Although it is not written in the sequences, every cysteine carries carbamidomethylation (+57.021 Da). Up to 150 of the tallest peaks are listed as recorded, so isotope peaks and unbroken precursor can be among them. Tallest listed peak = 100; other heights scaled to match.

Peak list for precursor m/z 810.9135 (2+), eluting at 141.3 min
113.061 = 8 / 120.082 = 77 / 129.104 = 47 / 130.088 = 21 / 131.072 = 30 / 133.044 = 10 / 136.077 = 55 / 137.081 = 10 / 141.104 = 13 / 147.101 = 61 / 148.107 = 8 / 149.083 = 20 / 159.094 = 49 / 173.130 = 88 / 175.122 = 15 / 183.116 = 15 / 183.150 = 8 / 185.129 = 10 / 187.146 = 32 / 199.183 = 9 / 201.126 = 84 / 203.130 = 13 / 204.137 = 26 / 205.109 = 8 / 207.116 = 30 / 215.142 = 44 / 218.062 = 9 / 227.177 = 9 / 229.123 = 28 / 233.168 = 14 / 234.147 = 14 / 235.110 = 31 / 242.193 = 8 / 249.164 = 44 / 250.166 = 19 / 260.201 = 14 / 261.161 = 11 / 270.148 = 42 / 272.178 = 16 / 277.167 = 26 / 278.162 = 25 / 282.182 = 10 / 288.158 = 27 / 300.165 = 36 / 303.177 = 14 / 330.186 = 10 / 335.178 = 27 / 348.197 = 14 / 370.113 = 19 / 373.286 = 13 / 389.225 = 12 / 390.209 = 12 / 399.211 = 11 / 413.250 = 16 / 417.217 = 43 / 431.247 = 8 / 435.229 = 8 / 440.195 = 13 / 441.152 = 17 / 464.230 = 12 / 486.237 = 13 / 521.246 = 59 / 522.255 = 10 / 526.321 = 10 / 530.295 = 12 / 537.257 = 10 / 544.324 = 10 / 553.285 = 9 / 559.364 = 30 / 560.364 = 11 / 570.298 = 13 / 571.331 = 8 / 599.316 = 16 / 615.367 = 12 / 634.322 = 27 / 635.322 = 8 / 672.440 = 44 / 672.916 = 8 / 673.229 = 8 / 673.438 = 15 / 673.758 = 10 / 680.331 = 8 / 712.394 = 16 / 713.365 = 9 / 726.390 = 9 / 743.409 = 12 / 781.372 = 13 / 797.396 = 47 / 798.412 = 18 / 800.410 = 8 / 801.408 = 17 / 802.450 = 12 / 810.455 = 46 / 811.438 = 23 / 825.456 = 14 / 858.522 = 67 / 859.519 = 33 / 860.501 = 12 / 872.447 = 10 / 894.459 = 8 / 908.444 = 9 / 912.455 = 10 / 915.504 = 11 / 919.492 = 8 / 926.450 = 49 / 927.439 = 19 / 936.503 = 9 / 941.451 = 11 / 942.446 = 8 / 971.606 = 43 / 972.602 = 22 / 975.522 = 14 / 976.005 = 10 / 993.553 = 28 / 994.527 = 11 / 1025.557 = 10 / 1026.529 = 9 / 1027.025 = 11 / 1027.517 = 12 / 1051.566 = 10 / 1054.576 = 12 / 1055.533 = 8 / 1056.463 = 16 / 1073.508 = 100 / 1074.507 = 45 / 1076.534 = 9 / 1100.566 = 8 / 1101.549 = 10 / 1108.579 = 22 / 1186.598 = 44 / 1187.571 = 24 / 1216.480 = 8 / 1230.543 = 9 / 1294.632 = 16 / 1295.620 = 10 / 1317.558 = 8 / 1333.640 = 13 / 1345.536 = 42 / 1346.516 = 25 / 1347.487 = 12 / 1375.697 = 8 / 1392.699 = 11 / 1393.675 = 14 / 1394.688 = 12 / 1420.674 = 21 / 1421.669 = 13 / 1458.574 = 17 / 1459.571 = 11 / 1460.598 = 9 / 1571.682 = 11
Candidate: SLSFLFEYIGEMGK [99%]
PTMs: none
Elemental formula: C76H113N15O22S
Mass error: +13.5 ppm
Explained intensity: 35%
Bonds covered: 11 of 13
Protein: Splicing factor 3B subunit 1 (SF3B1, O75533)
Taxon: Homo sapiens
Measured neutral mass: 1619.812 Da
Order taken from the database: S1-L2, G13-K14
Assigned peaks: 1073.51 [y9], 173.13 [a2], 201.13 [b2], 120.08 [immonium F], 521.25 [y5], 136.08 [immonium Y], 926.45 [y8], 797.40 [y7], 129.10 [y1-18], 1074.51 [y9 M+1], 1186.60 [y10], 417.22 [b4-18], 270.15 [b3-18], 634.32 [y6], 288.16 [b3], 335.18 [y3], 204.14 [y2], 1420.67 [y12], 130.09 [y1-17], 183.12 [b2-18], 348.20 [int LSF], 1421.67 [y12 M+1], 464.23 [y4], 390.21 [int LFE], 530.30 [b5-18], 330.19 [int LSF-18], 537.26 [y9(2+)], 137.08 [immonium Y M+1], 635.32 [y6 M+1], 1100.57 [b9], 435.23 [b4]

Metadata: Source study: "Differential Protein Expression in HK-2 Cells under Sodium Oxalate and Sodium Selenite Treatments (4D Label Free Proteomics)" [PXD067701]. The sample analysed here came from Homo sapiens. The sample: strain: HK-2; material: cells. The protein sample was treated with trypsin for digestion. Tandem mass spectra were obtained on Q Exactive by means of HCD fragmentation.